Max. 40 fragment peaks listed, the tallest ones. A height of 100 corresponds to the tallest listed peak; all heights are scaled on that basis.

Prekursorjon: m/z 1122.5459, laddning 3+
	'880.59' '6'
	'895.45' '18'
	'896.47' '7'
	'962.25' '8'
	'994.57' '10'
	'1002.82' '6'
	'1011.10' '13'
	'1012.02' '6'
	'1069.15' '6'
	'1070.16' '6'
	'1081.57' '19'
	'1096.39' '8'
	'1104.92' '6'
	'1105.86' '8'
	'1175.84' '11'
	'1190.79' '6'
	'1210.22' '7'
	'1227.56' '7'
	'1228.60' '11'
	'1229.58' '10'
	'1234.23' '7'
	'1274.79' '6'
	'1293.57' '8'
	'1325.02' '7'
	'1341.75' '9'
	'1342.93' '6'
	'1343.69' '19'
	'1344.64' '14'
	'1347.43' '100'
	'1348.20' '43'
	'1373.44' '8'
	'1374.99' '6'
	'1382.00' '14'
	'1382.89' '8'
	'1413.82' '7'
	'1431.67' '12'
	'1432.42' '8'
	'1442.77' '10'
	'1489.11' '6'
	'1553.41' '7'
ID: LYNLVNTQLDKLGDGDYVDFSVDYNLENK isolated at M+1 (0.35); alternatively LYNLVN[Deamidated]TQLDKLGDGDYVDFSVDYNLENK (0.25); alternatively LYNLVNTQ[Deamidated]LDKLGDGDYVDFSVDYNLENK (0.20)
Protein match: Precursor of the S-layer proteins (slpA, Q183M8); Taxon: Clostridioides difficile
Ion assignments for the leading candidate:
895.45 → y7
994.57 → y8
1081.57 → y9
1228.60 → y10
1343.69 → y11
1442.77 → y12
1096.39 → y19²⁺
1210.22 → y21²⁺
1382.00 → y24²⁺
962.25 → b17²⁺
1069.15 → b19²⁺
1293.57 → b23²⁺
1374.99 → b24²⁺
1431.67 → b25²⁺ or y25²⁺
896.47 → y7 13C
1229.58 → y10 13C
1344.64 → y11 13C

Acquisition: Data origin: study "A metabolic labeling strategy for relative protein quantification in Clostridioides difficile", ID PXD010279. The sample under study is from Clostridioides difficile 630. Recorded for this sample: strain: 630Δerm; material: cells; extract: cytosolic protein fraction; medium: brain heart infusion (BHI) complex medium; time: late exponential phase; internal standard: 15N-labelled cells grown on 15N-CDCM. Enzyme: trypsin. Acquisition details: instrument LTQ Orbitrap Velos, fragmentation CID. Fragment masses are of low resolution, good to about 0.5 m/z.